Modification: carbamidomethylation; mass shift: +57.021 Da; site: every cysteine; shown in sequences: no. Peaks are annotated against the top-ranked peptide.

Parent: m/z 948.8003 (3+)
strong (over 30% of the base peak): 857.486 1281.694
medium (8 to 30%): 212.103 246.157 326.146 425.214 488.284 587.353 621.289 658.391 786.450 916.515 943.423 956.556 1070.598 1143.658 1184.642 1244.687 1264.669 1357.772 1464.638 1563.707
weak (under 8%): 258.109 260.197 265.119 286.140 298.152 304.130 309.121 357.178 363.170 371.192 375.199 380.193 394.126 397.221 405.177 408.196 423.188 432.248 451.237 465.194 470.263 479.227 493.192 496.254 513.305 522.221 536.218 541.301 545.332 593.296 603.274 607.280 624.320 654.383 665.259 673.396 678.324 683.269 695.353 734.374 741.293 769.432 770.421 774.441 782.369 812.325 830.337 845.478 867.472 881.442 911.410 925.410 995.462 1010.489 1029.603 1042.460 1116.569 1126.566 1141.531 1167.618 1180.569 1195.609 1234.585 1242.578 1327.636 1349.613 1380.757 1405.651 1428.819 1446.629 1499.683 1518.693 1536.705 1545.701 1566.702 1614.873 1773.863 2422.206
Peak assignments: y2 +AR at 246.157, y3 +E at 375.199, y4 +I at 488.284, y5 +V at 587.353, y6 +A at 658.391, y7 +Q at 786.450, y8 +A at 857.486, y9 +V at 956.556, y10 +N at 1070.598, y11 +N at 1184.642, y12 +P at 1281.694, y13 +V at 1380.757, y21 at 2422.206, b4 at 423.188, b6 +ME at 683.269, b7 +F at 830.337, b8 +L at 943.423, b10 +KY at 1234.585, b11 +D at 1349.613, b12 +D at 1464.638, b13 +V at 1563.707, y11-NH3 at 1167.618, y12-NH3 at 1264.669, b3-H2O at 304.130, b4-H2O at 405.177, b5-H2O at 536.218, b6-H2O at 665.259, b7-H2O at 812.325, b8-H2O at 925.410, b12-H2O at 1446.629, b13-H2O at 1545.701, int PN at 212.103, int YT at 265.119, int PNN at 326.146, int YDD at 394.126, int VPNN at 425.214, int YDDV at 493.192, int PNNVA at 496.254, int KYDD at 522.221
Possible identities:
#1 ASYTMEFLKYDDVPNNVAQAVIEAR (confident)
Modified residues: none
Calculated monoisotopic mass: 2843.3800 Da
Mass error: -0.3 ppm
Share of listed intensity explained: 68%
Bond coverage: 18 of 24
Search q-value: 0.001
Source protein: Elongation factor G (fusA, A0A7H8UC82)
Residues: 678-702
Taxon: Enterobacter cloacae
Observed mass: 2843.379 Da
Stretches of unproven order: A1-T4, M5-E6, K9-Y10, A24-R25

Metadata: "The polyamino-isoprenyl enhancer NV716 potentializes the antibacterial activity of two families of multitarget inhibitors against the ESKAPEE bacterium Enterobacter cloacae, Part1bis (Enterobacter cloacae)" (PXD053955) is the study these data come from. This one is from Enterobacter cloacae. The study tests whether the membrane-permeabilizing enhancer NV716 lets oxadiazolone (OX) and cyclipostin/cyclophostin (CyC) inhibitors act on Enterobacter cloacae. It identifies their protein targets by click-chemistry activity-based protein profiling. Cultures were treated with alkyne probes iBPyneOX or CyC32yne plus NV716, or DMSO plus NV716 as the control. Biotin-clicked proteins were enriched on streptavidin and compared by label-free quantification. Conditions of this sample: strain: ATCC 23355; material: cell lysate; extract: streptavidin enrichment of click-labelled proteins. Proteolysis was carried out with trypsin. The instrument used was Q Exactive Plus. Note that fragments of known charge are reported as if singly charged.